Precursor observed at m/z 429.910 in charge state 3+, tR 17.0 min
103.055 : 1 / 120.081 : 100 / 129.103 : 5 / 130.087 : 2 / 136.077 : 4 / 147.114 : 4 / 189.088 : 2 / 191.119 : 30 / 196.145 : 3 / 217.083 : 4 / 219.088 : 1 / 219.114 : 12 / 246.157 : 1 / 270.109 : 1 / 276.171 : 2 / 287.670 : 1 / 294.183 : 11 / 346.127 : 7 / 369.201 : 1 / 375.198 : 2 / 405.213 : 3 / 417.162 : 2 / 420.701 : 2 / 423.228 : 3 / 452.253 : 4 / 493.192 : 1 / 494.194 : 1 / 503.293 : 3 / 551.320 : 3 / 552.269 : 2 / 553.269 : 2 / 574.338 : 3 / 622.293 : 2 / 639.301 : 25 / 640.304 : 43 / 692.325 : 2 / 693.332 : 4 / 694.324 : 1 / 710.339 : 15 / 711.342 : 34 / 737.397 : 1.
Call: QIVE[Dehydrated]VYAKEAR
Reliability: 35%
Neutral mass: 1286.708 Da
Peak labels:
ion	m/z
imm Y	136.077
y2	246.157
y5++	287.670
y6++	369.201
y3	375.198
b4	452.253
y4	503.293
b5	551.320
y5	574.338
y6	737.397

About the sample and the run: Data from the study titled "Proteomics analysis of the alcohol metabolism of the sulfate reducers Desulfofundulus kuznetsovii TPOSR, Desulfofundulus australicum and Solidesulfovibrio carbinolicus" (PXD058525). The sample was digested using trypsin. The mass spectrometer used was Orbitrap Exploris 480, with HCD as the fragmentation method.